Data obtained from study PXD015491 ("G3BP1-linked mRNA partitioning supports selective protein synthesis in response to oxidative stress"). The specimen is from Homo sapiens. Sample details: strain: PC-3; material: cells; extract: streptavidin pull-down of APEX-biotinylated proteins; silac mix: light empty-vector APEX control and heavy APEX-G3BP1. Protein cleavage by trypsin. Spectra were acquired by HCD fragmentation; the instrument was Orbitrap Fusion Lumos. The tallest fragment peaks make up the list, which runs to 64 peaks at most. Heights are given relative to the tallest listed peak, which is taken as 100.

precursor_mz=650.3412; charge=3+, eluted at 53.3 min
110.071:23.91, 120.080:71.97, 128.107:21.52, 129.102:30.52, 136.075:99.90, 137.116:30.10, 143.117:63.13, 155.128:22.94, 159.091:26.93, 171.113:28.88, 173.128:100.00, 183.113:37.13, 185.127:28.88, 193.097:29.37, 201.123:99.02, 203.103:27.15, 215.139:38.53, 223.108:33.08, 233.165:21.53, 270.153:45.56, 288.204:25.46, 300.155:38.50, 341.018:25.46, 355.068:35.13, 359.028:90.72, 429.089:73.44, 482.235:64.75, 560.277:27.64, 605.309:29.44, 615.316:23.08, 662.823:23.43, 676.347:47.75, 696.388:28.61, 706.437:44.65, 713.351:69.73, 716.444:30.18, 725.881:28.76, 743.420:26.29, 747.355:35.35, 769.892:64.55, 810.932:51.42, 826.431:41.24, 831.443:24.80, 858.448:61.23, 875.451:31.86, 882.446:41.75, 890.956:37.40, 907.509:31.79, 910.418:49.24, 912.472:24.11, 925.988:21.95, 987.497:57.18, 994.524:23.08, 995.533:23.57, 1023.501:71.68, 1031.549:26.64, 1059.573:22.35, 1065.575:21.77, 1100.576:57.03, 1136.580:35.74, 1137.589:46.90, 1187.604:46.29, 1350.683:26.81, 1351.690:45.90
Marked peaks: 155.128 is y1 +K(+8); 270.153 is y2 +D; 193.097 is y3 2+ +D; 482.235 is y4 +P; 747.355 is y6 +HQ; 910.418 is y7 +Y; 1023.501 is y8 +L; 1136.580 is y9 +I; 1350.683 is y11 +DV; 201.123 is b2 +VT; 137.116 is y1-H2O; 183.113 is b2-H2O; 725.881 is b13-NH3 2+; 173.128 is a2; 300.155 is int(EGL); 110.071 is imm. H; 136.075 is imm. Y; 1137.589 is y9 isotope
Sequences that fit:
1. VTEGLVDVILYHQPDDK(+8) [confident, 99%]
Modified residues: a heavy SILAC label on K17 | Elemental formula: C81[13C]6H137N19[15N]2O29 | Precursor mass error: -0.8 ppm | Bond coverage: 10 of 16 | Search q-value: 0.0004 | Source protein: Heterogeneous nuclear ribonucleoprotein R (HNRNPR, O43390) | Location: 269-285 | Taxon: Homo sapiens | Observed mass: 1948.002 Da | Order not fixed by the main ion series: V1-T2, E3-V6, D7-V8, H12-Q13